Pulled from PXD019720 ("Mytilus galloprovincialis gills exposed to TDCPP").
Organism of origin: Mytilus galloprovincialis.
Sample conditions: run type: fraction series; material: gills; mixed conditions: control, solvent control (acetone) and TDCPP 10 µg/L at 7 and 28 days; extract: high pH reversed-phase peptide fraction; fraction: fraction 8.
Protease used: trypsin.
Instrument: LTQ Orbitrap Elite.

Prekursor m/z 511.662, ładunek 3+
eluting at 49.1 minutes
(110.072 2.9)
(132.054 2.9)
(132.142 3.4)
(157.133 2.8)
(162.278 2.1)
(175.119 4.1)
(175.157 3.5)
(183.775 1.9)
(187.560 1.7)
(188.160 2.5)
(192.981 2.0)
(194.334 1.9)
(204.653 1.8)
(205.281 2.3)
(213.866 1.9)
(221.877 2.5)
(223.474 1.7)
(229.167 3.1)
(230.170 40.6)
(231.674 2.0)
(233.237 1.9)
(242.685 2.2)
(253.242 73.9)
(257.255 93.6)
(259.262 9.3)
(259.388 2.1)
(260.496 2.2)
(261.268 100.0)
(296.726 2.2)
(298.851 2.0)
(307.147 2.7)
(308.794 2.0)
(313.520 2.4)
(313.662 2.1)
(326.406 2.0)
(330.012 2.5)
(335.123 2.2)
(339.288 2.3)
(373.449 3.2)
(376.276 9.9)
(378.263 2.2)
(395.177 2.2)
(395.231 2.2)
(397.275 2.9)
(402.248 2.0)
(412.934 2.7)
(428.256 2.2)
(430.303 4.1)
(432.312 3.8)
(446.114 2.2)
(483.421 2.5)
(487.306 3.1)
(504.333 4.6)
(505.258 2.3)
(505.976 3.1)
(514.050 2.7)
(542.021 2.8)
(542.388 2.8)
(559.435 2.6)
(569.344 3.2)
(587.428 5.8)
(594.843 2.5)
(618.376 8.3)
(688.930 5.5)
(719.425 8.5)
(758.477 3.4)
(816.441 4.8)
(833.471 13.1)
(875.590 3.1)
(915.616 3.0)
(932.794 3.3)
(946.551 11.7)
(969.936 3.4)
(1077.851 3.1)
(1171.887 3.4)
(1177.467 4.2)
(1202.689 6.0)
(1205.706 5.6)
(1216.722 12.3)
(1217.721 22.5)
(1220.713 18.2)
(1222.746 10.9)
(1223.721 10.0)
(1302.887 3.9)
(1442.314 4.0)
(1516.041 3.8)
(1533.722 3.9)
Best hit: [TMT6plex]-K[TMT6plex]INTNQK[TMT6plex] 90%
Mods: a TMT 6/10/11-plex tag on the N-terminus, a TMT 6/10/11-plex tag on K1 and a TMT 6/10/11-plex tag on K7
Formula: C59[13C]12H124N15[15N]3O18
Explained intensity: 17%
Cleavages seen: 6 of 6
Observed mass: 1531.964 Da
Identified fragments: 230.170 -> cleaved tag, 376.276 -> y1, 487.306 -> y2-NH3, 504.333 -> y2, 559.435 -> a1, 587.428 -> b1, 618.376 -> y3, 719.425 -> y4, 816.441 -> y5-NH3, 833.471 -> y5, 946.551 -> y6